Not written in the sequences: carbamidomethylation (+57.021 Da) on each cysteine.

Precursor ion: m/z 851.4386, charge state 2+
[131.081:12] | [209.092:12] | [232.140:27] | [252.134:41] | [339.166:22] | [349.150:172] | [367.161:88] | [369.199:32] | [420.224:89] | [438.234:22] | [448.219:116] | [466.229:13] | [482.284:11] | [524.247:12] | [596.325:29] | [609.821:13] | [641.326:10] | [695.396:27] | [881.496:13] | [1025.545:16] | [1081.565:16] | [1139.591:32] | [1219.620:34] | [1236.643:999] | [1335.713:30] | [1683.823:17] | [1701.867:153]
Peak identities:
  209.092 b2
  232.140 y2
  252.134 a3
  339.166 a4
  349.150 b4-H2O
  367.161 b4
  369.199 y3
  438.234 a5
  448.219 b5-H2O
  466.229 b5
  482.284 y4
  596.325 y5
  609.821 y13-H2O++
  695.396 y6
  881.496 y8
  1025.545 y10
  1139.591 y12
  1219.620 y13-NH3
  1236.643 y13
  1335.713 y14
  1701.867 parent
Leading candidate: [Gln->pyro-Glu]-QPASVPGGGSSVVNLHGR (almost certain, 99%)
Modified residues: cyclisation to pyroglutamate on the N-terminus | Elemental formula: C72H116N24O24 | Error: +1.9 ppm | Neutral mass: 1700.863 Da | Residues whose order the peaks leave open: Q1-P2, A3-S4, G9-S10, S11-V12, G17-R18

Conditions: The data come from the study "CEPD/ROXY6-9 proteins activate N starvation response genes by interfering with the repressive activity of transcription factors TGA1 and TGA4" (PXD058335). organism=Arabidopsis thaliana. Recorded for this sample: strain: Col-0; material: root; treatment: biotin 150 µM, 1 h; extract: streptavidin pull-down of biotinylated proteins. Enzymatic digestion was performed using trypsin. Data were collected on Q Exactive HF. Where isotope peaks gave a fragment's charge, it was converted to its singly charged m/z.